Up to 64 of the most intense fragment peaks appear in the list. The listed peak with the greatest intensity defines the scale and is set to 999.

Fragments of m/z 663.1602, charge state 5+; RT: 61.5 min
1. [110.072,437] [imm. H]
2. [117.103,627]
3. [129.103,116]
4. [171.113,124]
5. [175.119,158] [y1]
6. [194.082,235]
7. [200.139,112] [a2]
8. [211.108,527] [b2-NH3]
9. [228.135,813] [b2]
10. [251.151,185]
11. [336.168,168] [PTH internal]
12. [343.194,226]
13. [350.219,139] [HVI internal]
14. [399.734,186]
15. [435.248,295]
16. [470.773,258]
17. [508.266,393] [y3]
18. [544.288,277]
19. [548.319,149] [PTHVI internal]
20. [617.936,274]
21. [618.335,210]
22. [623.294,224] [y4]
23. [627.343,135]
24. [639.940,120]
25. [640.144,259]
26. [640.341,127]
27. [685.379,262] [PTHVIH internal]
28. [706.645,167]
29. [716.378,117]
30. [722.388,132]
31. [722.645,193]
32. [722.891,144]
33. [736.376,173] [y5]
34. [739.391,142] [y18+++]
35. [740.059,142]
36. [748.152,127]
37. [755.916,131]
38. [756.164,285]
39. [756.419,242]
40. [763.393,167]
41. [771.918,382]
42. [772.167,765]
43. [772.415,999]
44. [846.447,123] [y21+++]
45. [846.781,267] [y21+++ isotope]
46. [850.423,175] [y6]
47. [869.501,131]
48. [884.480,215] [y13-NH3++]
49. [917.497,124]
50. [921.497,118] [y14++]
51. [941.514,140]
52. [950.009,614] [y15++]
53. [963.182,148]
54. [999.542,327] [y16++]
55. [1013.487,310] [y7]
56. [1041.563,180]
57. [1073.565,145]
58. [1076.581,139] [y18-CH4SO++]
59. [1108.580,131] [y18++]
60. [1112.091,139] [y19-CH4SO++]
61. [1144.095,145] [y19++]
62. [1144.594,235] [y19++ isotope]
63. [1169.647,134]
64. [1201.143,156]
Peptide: VQPTHVIHLAAM(ox)VGGLFRNIKYNLDFWR (prob. 0.90)
Chemical formula: C154H235N43O37S; Calculated monoisotopic mass: 3310.7550 Da; Intensity explained: 43%; Species: Homo sapiens

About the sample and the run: The origin of the sample is Homo sapiens. Enzyme: trypsin. Peptide fragmentation: HCD.